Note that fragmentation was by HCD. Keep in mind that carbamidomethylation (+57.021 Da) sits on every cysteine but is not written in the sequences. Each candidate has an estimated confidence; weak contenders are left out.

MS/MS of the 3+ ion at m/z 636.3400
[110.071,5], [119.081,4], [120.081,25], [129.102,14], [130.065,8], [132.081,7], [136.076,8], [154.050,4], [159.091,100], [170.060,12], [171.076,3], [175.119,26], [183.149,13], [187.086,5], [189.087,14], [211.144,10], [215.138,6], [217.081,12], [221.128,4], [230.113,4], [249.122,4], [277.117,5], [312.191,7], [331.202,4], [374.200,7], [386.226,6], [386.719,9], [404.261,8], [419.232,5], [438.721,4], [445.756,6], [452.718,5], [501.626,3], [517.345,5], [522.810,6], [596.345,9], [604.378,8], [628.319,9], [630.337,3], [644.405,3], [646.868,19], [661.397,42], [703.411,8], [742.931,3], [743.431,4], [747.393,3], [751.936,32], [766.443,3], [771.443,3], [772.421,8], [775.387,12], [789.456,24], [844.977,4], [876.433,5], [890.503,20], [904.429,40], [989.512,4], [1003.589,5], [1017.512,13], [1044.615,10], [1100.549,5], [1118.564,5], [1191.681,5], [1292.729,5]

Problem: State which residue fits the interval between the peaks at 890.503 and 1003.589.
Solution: The gap equals 113.086 and corresponds to leucine or isoleucine (L/I), which has a residue mass of 113.084.

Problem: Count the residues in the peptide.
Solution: Its length is 16 residues.

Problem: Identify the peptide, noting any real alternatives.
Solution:
1. GERVWFELTQGSITKR | 99%

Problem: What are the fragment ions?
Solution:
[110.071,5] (unknown), [119.081,4] (unknown), [120.081,25] (imm. F), [129.102,14] (unknown), [130.065,8] (unknown), [132.081,7] (unknown), [136.076,8] (unknown), [154.050,4] (unknown), [159.091,100] (imm. W), [170.060,12] (unknown), [171.076,3] (unknown), [175.119,26] (y1+), [183.149,13] (unknown), [187.086,5] (unknown), [189.087,14] (unknown), [211.144,10] (unknown), [215.138,6] (internal LT), [217.081,12] (unknown), [221.128,4] (unknown), [230.113,4] (internal TQ), [249.122,4] (internal FE-CO), [277.117,5] (internal FE), [312.191,7] (unknown), [331.202,4] (y6++), [374.200,7] (unknown), [386.226,6] (y7-H2O++), [386.719,9] (y7-NH3++), [404.261,8] (y3+), [419.232,5] (unknown), [438.721,4] (unknown), [445.756,6] (y8++), [452.718,5] (b7++), [501.626,3] (unknown), [517.345,5] (y4+), [522.810,6] (unknown), [596.345,9] (unknown), [604.378,8] (y5+), [628.319,9] (b5+), [630.337,3] (p-H2O+++), [644.405,3] (unknown), [646.868,19] (unknown), [661.397,42] (y6+), [703.411,8] (unknown), [742.931,3] (unknown), [743.431,4] (unknown), [747.393,3] (a6+), [751.936,32] (unknown), [766.443,3] (unknown), [771.443,3] (y7-H2O+), [772.421,8] (unknown), [775.387,12] (b6+), [789.456,24] (y7+), [844.977,4] (unknown), [876.433,5] (a7+), [890.503,20] (y8+), [904.429,40] (b7+), [989.512,4] (a8+), [1003.589,5] (y9+), [1017.512,13] (b8+), [1044.615,10] (unknown), [1100.549,5] (b9-H2O+), [1118.564,5] (b9+), [1191.681,5] (unknown), [1292.729,5] (unknown)

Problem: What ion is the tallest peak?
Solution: At m/z 159.091 the ion is imm. W, which denotes the immonium ion of tryptophan.

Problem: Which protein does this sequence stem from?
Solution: Multimerin-2 (MMRN2, Q9H8L6), residues 919 to 934.